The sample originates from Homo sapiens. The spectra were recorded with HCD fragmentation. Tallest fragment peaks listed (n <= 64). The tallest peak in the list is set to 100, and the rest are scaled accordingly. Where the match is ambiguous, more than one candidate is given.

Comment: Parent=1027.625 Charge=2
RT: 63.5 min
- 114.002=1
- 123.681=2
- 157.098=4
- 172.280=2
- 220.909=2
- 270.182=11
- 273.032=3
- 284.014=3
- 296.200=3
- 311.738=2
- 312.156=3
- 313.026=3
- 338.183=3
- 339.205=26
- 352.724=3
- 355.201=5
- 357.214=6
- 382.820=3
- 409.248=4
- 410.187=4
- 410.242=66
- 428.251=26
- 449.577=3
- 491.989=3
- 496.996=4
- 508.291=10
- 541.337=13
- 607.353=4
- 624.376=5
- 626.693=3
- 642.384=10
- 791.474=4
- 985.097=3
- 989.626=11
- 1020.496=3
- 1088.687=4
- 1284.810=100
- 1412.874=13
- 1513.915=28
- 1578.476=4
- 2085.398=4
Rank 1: [+43.0058]-ILSAITQPVVVVAIVGLYR (prob. 90%)
Modified residues: carbamylation on the N-terminus; Elemental formula: C96H164N24O25; Intensity explained: 84%; Observed mass: 2053.235 Da; Order not fixed by the main ion series: P8-V9, A13-I14, G16-L17, Y18-R19
Peak labels:
- 114.002=1 unassigned
- 123.681=2 unassigned
- 157.098=4 b1
- 172.280=2 unassigned
- 220.909=2 unassigned
- 270.182=11 b2
- 273.032=3 unassigned
- 284.014=3 unassigned
- 296.200=3 int(PVV)
- 311.738=2 unassigned
- 312.156=3 unassigned
- 313.026=3 unassigned
- 338.183=3 y2
- 339.205=26 b3-H2O
- 352.724=3 unassigned
- 355.201=5 unassigned
- 357.214=6 b3
- 382.820=3 unassigned
- 409.248=4 unassigned
- 410.187=4 unassigned
- 410.242=66 b4-H2O
- 428.251=26 b4
- 449.577=3 unassigned
- 491.989=3 unassigned
- 496.996=4 unassigned
- 508.291=10 y4
- 541.337=13 b5
- 607.353=4 y5
- 624.376=5 b6-H2O
- 626.693=3 unassigned
- 642.384=10 b6
- 791.474=4 y7
- 985.097=3 unassigned
- 989.626=11 y9
- 1020.496=3 unassigned
- 1088.687=4 y10
- 1284.810=100 y12
- 1412.874=13 y13
- 1513.915=28 y14
- 1578.476=4 unassigned
- 2085.398=4 unassigned